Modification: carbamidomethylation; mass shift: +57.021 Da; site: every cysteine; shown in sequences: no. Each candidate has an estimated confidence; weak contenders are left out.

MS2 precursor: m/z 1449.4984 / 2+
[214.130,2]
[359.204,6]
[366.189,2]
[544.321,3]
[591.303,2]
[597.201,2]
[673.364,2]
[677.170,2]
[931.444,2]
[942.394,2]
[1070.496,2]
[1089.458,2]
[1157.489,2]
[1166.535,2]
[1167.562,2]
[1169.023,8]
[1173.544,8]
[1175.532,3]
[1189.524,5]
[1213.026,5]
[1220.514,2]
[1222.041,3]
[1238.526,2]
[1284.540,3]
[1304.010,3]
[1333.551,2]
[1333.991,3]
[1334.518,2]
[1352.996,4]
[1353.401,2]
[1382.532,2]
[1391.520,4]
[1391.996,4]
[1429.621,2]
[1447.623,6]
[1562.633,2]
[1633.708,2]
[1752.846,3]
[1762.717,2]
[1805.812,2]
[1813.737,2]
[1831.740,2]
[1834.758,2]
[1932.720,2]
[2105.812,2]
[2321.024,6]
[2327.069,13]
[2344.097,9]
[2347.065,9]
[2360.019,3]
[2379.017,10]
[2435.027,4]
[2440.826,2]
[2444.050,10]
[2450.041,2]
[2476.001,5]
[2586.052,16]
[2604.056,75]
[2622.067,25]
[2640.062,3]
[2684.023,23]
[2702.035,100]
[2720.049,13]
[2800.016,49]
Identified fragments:
  359.204 y3
  544.321 y5
  673.364 y6
  931.444 y8
  1189.524 y10
  1447.623 y12
  1562.633 y13
  1762.717 y15
  214.130 b2
  677.170 b5
  1429.621 y12-H2O
  1831.740 y16-H3PO4
  1353.401 b11-H3PO4
Rank 1: GRS(+79.97)T(+79.97)DEYS(+79.97)EADEEEEEEEGKPSR - 0.45; alternatively GRS(+79.97)TDEY(+79.97)S(+79.97)EADEEEEEEEGKPSR - 0.25; alternatively GRST(+79.97)DEY(+79.97)S(+79.97)EADEEEEEEEGKPSR - 0.10; alternatively GRS(+79.97)T(+79.97)DEY(+79.97)SEADEEEEEEEGKPSR - 0.05
The fragments leave the site open.
Protein match: Remodeling and spacing factor 1 (RSF1, Q96T23); Position in protein: 1275-1297; Taxon: Homo sapiens

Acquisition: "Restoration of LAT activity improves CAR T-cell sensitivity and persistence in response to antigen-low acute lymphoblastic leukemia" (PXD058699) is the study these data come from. The sample was taken from Homo sapiens. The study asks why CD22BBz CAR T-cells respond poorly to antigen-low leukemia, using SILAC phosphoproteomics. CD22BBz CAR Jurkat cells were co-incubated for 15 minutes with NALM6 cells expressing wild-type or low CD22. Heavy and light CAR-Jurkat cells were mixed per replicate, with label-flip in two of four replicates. The protein sample was treated with trypsin for digestion. Run on Q Exactive HF-X. These are deconvoluted peaks, so an ion of higher charge, the precursor included, can appear at its 1+ m/z.